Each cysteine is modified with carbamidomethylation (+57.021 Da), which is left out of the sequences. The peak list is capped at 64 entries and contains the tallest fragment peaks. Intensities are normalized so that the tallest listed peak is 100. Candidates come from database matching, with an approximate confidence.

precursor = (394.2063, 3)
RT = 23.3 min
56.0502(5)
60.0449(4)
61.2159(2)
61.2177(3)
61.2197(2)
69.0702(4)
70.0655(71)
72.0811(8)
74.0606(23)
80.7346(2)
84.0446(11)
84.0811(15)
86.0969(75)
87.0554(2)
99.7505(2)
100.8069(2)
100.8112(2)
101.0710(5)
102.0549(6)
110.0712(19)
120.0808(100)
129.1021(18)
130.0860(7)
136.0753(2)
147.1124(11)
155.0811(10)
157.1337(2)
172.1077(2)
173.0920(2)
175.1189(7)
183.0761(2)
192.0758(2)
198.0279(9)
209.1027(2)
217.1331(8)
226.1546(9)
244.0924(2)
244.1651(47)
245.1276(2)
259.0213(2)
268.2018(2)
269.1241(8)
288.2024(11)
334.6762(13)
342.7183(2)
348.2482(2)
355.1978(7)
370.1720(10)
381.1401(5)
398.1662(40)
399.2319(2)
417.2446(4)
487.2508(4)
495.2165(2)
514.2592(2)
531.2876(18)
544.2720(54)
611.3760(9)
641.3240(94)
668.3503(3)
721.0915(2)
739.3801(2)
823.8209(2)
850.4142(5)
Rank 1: EAIQAHNELR
How sure: very high
PTMs: none; Precursor mass error: -2.2 ppm; Explained intensity: 23%; Bond coverage: 6 of 9; Protein: Venom allergen-like (VAL) 16 protein (A0A3Q0KKQ2); Protein positions: 9-18; Taxon: Schistosoma mansoni; Precursor neutral mass: 1179.597 Da; Order not fixed by the main ion series: E1-Q4
Identified fragments: Imm-E-H2O (84.0446); Imm-L/I (86.0969); Imm-N (87.0554); Imm-Q (101.0710); a1 (102.0549); Imm-H (110.0712); a2 (173.0920); y1 (175.1189); b2-H2O (183.0761); y2 (288.2024); y5²⁺ (334.6762); y3-H2O (399.2319); y3 (417.2446); y4-NH3 (514.2592); y4 (531.2876); y5 (668.3503); y6 (739.3801); y7-NH3 (850.4142)

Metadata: Origin (species): Schistosoma mansoni. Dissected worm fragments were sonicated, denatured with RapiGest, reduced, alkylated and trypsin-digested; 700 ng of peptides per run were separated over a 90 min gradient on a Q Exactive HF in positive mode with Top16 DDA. Sample details: material: esophageal fragment of adult worm; time: adult, 45 days after mouse infection. Proteolytic enzyme: trypsin. Measured on Q Exactive HF.